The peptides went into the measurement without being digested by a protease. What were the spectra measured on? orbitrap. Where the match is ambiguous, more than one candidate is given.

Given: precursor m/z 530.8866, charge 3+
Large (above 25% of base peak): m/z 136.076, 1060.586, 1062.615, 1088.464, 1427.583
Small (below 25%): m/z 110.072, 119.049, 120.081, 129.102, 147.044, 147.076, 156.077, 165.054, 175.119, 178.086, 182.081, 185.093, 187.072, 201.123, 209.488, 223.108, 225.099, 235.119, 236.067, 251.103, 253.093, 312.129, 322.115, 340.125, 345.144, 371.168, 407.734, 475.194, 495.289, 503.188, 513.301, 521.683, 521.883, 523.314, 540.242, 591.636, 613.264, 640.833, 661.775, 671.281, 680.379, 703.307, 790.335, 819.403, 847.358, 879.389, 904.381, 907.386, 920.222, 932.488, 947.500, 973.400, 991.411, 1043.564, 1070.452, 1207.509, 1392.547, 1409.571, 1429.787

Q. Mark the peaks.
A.
- 182.081: y1 +Y
- 540.242: y4 +RDS
- 703.307: y5 +Y
- 790.335: y6 +S
- 847.358: y7 +G
- 904.381: y8 +G
- 991.411: y9 +S
- 1088.464: y10 +P
- 613.264: y11(2+) +H
- 1427.583: y13 +SD
- 251.103: b2 +YS
- 503.188: b4 +DH
- 1207.509: b11
- 661.775: b12(2+) +D
- 1409.571: b13 +S
- 973.400: y9-18
- 1070.452: y10-18
- 1392.547: b13-17
- 223.108: a2
- 475.194: a4
- 185.093: int PS
- 225.099: int DH-28
- 235.119: int HP
- 253.093: int DH
- 322.115: int SDH-18
- 340.125: int SDH
- 110.072: H immonium
- 136.076: Y immonium

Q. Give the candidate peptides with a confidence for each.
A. YSDHPSGGSYRDSY
How sure: 0.99